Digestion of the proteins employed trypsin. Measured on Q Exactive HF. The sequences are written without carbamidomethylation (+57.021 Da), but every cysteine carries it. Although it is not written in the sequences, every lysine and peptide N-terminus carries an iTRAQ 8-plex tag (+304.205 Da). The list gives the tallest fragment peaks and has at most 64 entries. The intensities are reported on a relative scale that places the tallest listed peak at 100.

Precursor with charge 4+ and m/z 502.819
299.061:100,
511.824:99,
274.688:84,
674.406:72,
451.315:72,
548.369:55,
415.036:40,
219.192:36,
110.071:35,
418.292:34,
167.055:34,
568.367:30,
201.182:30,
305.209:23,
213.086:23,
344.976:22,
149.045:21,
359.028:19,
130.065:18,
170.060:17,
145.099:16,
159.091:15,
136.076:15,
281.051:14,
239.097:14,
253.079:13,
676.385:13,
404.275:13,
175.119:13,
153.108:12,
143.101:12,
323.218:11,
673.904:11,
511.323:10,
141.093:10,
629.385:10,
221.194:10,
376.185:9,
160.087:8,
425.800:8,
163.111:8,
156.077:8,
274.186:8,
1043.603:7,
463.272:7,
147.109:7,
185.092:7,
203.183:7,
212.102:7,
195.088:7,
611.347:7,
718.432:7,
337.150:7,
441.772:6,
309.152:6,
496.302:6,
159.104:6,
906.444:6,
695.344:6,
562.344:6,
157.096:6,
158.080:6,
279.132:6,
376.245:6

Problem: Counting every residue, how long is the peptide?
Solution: Residues: 10.

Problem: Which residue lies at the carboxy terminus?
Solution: K = lysine.

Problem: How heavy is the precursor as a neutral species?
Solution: The value is 2007.247 Da, the product of (m/z − 1.00728) and 4.

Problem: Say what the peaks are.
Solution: 274.688 y2++, 305.209 intact tag, 418.292 b1, 425.800 b2++, 451.315 y1, 511.824 b4++, 548.369 y2, 568.367 b5++, 674.406 b7++, 718.432 KGDI internal

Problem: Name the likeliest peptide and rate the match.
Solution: IKGDIPDIPK
Confidence in the match: 0.99

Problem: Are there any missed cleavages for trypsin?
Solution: n = 1; after K2.